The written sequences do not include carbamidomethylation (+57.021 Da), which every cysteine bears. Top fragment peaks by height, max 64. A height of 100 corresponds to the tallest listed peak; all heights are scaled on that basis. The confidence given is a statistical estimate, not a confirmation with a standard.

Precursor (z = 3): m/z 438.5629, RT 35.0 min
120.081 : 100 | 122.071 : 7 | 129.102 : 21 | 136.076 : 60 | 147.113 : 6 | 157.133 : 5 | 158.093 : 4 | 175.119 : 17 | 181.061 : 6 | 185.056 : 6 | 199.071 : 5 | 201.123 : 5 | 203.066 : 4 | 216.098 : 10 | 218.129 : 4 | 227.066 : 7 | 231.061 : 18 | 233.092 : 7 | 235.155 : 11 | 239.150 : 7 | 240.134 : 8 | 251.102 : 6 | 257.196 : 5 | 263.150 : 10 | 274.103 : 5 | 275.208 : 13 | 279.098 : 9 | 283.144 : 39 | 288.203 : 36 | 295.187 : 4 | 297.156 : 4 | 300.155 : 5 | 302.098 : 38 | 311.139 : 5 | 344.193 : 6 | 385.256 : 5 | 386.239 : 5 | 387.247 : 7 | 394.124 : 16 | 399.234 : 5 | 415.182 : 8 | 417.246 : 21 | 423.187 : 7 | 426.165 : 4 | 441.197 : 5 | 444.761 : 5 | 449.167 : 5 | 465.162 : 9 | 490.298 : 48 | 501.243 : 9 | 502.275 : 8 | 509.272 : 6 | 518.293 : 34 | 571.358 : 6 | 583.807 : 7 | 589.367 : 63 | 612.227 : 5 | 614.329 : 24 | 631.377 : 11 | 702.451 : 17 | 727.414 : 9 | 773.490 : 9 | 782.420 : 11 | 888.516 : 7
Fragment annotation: 120.081 F immonium | 129.102 y(1)-H2O | 136.076 Y immonium | 147.113 y(1) | 203.066 internal-DD-CO | 216.098 internal-SQ | 231.061 internal-DD | 251.102 internal-YD-CO | 257.196 y(2)-H2O | 275.208 y(2) | 279.098 internal-YD | 283.144 a(2) | 295.187 y(5)++ | 300.155 internal-DAI | 302.098 internal-DDA | 311.139 b(2) | 344.193 internal-SQK | 385.256 y(3)-H2O | 386.239 y(3)-NH3 | 387.247 y(7)++ | 394.124 internal-YDD | 415.182 internal-DDAI | 426.165 b(3) | 444.761 y(8)++ | 465.162 internal-YDDA | 490.298 y(4) | 502.275 y(9)++ | 571.358 y(5)-H2O | 583.807 y(10)++ | 589.367 y(5) | 612.227 b(5) | 702.451 y(6) | 773.490 y(7) | 888.516 y(8)
First choice: FYDDAIVSQKK
Confidence: almost certain
Modified residues: none | Molecular formula: C60H92N14O19 | Monoisotopic mass: 1312.6663 Da | Protein's organism: Homo sapiens | Precursor neutral mass: 1312.667 Da

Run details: The biological material was derived from Homo sapiens. Cleavage enzyme: trypsin. Fragmentation used: HCD.